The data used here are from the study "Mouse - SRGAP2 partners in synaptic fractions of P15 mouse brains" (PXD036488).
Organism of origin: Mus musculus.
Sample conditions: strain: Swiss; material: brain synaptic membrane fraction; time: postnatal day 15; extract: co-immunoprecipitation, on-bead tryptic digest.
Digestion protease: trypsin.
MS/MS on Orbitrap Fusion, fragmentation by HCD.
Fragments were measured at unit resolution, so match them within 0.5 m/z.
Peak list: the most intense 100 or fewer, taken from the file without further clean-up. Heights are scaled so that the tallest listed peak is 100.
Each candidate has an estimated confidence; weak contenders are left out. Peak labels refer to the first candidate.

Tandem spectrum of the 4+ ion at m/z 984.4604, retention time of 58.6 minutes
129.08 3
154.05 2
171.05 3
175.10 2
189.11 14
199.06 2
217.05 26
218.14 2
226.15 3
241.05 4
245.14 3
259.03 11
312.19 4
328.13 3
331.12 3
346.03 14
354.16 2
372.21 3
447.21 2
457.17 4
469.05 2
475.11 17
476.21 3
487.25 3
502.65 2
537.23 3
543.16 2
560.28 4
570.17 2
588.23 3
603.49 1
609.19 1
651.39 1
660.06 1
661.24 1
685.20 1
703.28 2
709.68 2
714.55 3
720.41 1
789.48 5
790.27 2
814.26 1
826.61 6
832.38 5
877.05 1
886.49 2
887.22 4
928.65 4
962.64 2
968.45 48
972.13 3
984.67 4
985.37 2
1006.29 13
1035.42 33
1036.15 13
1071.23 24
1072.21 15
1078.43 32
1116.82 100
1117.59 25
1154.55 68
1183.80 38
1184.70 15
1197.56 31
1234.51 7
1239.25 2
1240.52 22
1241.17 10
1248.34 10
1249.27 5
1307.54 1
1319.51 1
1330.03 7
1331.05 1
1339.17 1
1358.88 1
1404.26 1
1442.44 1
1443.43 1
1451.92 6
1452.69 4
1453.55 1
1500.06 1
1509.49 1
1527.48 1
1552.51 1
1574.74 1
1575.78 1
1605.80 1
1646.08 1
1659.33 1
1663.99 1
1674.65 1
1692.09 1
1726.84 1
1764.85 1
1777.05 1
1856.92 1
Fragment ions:
  189.11 a2
  199.06 b2-H2O
  217.05 b2
  328.13 b3-H2O
  331.12 y2
  346.03 b3
  447.21 a4
  457.17 b4-H2O
  475.11 b4
  476.21 b4 isotope
  502.65 y8++
  560.28 a5
  570.17 b5-H2O
  588.23 b5
  703.28 b6
  714.55 y19+++
  789.48 y21+++
  832.38 b7
  928.65 y16++
  968.45 y25+++
  972.13 y17++
  1006.29 y26+++
  1035.42 y27+++
  1071.23 y19++
  1078.43 y28+++
  1116.82 y29+++
  1154.55 y30+++
  1183.80 y21++
  1197.56 y31+++
  1239.25 y22-H2O++
  1240.52 y32+++
  1248.34 y22++
  1451.92 y25++
Putative IDs:
1. SEEELDESNPFYEPKPTSPNNLVNTVQEGETERR, probability 99%
Share of listed intensity explained: 73%
Bond coverage: 15 of 33
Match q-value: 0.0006
Protein match: EH domain-binding protein 1 (Ehbp1, Q69ZW3)
Location: 361-394
Organism: Mus musculus
Precursor neutral mass: 3933.812 Da